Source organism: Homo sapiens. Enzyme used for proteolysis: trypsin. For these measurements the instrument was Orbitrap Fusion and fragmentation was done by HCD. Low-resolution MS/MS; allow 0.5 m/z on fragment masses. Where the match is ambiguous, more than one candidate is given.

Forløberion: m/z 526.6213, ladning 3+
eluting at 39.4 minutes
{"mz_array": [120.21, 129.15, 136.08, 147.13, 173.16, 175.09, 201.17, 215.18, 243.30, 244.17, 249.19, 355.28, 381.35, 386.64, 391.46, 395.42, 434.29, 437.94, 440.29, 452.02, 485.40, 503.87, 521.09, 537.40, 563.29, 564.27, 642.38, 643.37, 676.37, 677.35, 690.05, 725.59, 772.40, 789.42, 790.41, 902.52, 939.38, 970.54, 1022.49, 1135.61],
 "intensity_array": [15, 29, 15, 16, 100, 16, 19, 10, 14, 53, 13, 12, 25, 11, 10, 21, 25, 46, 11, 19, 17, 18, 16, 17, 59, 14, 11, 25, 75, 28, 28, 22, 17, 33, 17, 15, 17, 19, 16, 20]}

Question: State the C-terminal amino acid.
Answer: Arginine (R).

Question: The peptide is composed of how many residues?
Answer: 12 residues long.

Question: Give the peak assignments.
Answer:
mz,ion
120.21,immonium F
175.09,y1
395.42,y6^2 or b6^2
434.29,y3
452.02,b7^2
563.29,y4
564.27,y4 isotope
642.38,b5
676.37,y5
677.35,y5 isotope
725.59,y11^2
772.40,y6-NH3 or b6-NH3
789.42,y6 or b6
902.52,b7

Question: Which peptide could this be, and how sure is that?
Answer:
  KERVEFILEQMR [confident]

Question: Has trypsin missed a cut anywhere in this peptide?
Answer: Missed sites: 2, after K1 and R3.

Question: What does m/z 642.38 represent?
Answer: m/z 642.38 is b5: the first 5 residues (KERVE), charge 1+.

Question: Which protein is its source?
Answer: 26S proteasome non-ATPase regulatory subunit 12 (PSMD12, O00232), residues 180 to 191.